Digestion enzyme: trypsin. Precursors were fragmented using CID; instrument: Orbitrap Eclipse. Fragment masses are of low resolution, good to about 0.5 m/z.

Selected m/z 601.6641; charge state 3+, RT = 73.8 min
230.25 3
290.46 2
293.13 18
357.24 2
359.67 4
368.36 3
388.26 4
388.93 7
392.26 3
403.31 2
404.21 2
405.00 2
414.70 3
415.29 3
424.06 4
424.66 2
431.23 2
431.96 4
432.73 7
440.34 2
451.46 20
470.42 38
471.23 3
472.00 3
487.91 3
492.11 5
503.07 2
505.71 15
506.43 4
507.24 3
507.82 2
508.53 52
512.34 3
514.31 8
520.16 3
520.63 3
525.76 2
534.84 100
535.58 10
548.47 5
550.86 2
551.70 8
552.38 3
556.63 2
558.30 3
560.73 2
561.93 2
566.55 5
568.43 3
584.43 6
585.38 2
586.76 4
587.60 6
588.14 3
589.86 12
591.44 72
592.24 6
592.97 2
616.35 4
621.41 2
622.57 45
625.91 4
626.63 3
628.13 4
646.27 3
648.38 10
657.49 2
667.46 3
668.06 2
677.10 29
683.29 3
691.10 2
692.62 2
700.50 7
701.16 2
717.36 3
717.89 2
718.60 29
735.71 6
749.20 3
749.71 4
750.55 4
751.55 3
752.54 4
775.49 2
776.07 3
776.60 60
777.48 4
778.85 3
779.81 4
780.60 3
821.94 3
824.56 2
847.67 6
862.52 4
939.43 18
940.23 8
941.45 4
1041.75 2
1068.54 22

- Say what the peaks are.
  451.46 y1+, 508.53 y2+, 622.57 y3+, 735.71 y4+, 776.60 b5+, 939.43 b6+, 470.42 b6++, 1068.54 b7+, 534.84 b7++, 591.44 b8++, 677.10 b10++, 718.60 y4-NH3+, 505.71 y6-H2O++, 777.48 b5+ 13C

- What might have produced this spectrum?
  (tmtpro)-ADDAVYELNGK(tmtpro)
Confidence: 99%